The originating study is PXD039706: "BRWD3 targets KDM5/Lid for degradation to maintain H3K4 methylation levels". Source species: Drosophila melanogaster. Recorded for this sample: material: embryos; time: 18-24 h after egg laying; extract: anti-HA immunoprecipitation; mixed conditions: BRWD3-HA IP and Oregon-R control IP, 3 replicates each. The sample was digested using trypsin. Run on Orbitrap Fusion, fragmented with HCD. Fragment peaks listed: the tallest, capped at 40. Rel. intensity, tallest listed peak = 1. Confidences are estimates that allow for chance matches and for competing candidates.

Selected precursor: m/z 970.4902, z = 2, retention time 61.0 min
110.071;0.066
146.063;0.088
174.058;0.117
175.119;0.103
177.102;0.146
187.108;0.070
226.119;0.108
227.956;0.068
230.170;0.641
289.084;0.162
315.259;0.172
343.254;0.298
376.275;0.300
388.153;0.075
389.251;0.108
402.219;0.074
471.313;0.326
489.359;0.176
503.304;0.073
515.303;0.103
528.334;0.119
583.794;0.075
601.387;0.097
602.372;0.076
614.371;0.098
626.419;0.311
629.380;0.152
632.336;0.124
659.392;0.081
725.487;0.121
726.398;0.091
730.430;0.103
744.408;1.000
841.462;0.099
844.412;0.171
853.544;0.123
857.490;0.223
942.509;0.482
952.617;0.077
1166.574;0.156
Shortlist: {"[Acetyl]-MDVDNGEGQVQVHLK[TMT6plex]": "secure, 99%"}
Modified residues: acetylation on the N-terminus and a TMT 6/10/11-plex tag on K15 | Elemental formula: C79[13C]4H135N22[15N]O28S | Theoretical neutral mass: 1938.9672 Da | Precursor error: -0.7 ppm | Explained intensity: 32% | Order not shown by the fragments: D4-Q9
Assignments:
110.071;0.066 (imm H)
146.063;0.088 (a1)
174.058;0.117 (b1)
175.119;0.103 (n/a)
177.102;0.146 (n/a)
187.108;0.070 (n/a)
226.119;0.108 (n/a)
227.956;0.068 (n/a)
230.170;0.641 (whole tag)
289.084;0.162 (b2)
315.259;0.172 (n/a)
343.254;0.298 (n/a)
376.275;0.300 (y1)
388.153;0.075 (b3)
389.251;0.108 (n/a)
402.219;0.074 (n/a)
471.313;0.326 (n/a)
489.359;0.176 (y2)
503.304;0.073 (n/a)
515.303;0.103 (n/a)
528.334;0.119 (n/a)
583.794;0.075 (n/a)
601.387;0.097 (n/a)
602.372;0.076 (n/a)
614.371;0.098 (n/a)
626.419;0.311 (y3)
629.380;0.152 (n/a)
632.336;0.124 (n/a)
659.392;0.081 (n/a)
725.487;0.121 (y4)
726.398;0.091 (n/a)
730.430;0.103 (n/a)
744.408;1.000 (n/a)
841.462;0.099 (n/a)
844.412;0.171 (n/a)
853.544;0.123 (y5)
857.490;0.223 (n/a)
942.509;0.482 (n/a)
952.617;0.077 (y6)
1166.574;0.156 (n/a)